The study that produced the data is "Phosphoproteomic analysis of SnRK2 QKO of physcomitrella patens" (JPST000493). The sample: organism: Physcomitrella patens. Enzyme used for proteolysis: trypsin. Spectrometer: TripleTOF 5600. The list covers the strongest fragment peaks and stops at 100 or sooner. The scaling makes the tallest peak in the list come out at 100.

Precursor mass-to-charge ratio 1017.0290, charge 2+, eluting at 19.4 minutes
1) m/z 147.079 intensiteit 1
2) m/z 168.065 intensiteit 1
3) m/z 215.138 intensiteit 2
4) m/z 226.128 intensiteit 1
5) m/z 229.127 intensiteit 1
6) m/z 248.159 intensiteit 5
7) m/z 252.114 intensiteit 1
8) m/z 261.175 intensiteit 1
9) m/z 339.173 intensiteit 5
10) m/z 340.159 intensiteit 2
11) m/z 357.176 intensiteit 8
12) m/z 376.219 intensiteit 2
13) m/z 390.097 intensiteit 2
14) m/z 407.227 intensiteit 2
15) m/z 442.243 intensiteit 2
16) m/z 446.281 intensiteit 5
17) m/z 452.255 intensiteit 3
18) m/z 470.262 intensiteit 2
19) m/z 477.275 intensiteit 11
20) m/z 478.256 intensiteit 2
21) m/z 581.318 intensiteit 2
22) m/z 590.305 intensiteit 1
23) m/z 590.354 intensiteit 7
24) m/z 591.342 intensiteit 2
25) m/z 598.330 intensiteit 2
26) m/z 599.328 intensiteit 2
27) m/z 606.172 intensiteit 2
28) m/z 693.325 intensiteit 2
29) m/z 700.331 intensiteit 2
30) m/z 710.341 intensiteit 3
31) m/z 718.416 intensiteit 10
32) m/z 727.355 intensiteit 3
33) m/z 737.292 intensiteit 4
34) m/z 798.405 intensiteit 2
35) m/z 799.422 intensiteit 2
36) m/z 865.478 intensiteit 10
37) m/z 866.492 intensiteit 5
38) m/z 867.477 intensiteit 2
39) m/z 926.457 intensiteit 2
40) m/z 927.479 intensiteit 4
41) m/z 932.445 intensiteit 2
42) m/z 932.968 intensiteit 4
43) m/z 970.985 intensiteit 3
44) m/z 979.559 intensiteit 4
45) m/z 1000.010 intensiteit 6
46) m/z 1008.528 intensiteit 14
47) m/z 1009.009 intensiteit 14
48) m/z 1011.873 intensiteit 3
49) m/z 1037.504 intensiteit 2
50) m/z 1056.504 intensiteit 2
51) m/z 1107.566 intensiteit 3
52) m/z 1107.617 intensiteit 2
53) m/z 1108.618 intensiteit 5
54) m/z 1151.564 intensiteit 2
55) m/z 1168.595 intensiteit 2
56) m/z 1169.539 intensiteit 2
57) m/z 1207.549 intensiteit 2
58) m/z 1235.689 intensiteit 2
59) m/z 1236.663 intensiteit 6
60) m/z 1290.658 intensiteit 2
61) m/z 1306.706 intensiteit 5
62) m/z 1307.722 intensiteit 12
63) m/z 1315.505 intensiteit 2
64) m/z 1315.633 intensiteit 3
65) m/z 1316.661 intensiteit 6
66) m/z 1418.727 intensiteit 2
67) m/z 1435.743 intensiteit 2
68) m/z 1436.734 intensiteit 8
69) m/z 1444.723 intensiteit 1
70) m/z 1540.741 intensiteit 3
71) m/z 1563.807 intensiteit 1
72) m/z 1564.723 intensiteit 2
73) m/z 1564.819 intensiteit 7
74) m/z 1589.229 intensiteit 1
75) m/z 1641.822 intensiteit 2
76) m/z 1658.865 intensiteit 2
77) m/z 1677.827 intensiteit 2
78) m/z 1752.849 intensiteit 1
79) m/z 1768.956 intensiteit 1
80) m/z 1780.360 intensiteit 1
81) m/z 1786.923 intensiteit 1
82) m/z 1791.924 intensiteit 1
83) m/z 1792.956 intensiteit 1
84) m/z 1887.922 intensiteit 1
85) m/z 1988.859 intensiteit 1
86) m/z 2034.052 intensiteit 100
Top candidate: EINLQEAQEIFQLTQTK
How sure: very high
Alternative assignments: none in contention
Mods: none
Monoisotopic mass: 2032.0477 Da
Mass error: -2.1 ppm
Bond coverage: 12 of 16
Measured neutral mass: 2032.043 Da
Stretches of unproven order: E1-N3, E9-I10, T16-K17
Peak assignments:
m/z 215.138: a2
m/z 248.159: y2
m/z 357.176: b3
m/z 376.219: y3
m/z 452.255: b4-H2O
m/z 470.262: b4
m/z 477.275: y4
m/z 590.354: y5
m/z 598.330: b5
m/z 710.341: b6-NH3
m/z 718.416: y6
m/z 727.355: b6
m/z 798.405: b7
m/z 865.478: y7
m/z 926.457: b8
m/z 1008.528: p-NH3^2+
m/z 1037.504: b9-H2O
m/z 1107.617: y9
m/z 1151.564: b10-NH3
m/z 1168.595: b10
m/z 1306.706: y11
m/z 1315.633: b11
m/z 1418.727: y12-NH3
m/z 1435.743: y12
m/z 1563.807: y13
m/z 1658.865: y14-H2O